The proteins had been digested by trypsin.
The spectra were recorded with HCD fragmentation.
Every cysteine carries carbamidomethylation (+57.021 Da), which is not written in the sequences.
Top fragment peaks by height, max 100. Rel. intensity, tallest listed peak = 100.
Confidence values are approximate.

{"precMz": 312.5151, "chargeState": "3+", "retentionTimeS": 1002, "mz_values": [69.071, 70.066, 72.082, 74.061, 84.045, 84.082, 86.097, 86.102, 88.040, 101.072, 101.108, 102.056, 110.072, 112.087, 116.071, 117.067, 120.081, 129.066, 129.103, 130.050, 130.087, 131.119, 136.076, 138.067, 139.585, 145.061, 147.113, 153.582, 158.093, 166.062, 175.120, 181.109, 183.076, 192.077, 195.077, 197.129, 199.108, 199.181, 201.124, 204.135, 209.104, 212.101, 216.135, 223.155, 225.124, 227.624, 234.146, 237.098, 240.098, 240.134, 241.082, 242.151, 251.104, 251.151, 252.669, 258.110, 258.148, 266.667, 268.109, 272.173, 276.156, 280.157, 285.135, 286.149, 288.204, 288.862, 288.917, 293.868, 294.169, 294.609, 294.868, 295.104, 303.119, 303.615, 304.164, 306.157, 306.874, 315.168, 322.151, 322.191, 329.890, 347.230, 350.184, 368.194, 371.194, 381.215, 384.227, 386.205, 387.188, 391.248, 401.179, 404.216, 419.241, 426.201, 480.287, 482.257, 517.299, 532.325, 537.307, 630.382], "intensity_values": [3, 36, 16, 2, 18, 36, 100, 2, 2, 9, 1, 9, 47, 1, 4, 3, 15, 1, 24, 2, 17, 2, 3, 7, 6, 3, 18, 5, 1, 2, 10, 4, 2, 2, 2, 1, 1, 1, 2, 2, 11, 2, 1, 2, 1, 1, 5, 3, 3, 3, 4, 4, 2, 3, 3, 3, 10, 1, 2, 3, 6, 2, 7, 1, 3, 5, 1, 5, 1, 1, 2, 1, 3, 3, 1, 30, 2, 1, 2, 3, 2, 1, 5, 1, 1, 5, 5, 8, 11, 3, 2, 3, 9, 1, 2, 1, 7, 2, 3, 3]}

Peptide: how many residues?
Length: 8 residues.

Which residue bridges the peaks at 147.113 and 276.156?
Peak-to-peak difference 129.043; matches glutamate (E), residue mass 129.043.

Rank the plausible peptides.
PAHILQEK, 0.99

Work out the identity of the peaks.
147.113 = y1, 74.061 = y1++, 276.156 = y2, 404.216 = y3, 517.299 = y4, 630.382 = y5, 384.227 = y6++, 306.157 = b3, 153.582 = b3++, 419.241 = b4, 532.325 = b5, 266.667 = b5++, 129.103 = y1-H2O, 130.087 = y1-NH3, 258.148 = y2-H2O, 386.205 = y3-H2O, 387.188 = y3-NH3, 391.248 = a4, 181.109 = int. AH-CO, 209.104 = int. AH, 223.155 = int. HI-CO, 240.098 = int. QE-H2O, 242.151 = int. LQ, 251.151 = int. HI, 258.110 = int. QE, 322.191 = int. AHI, 371.194 = int. LQE, 70.066 = Imm-P, 84.045 = Imm-E-H2O, 84.082 = Imm-K-NH3, 86.097 = Imm-L/I, 101.072 = Imm-Q, 101.108 = Imm-K, 102.056 = Imm-E, 110.072 = Imm-H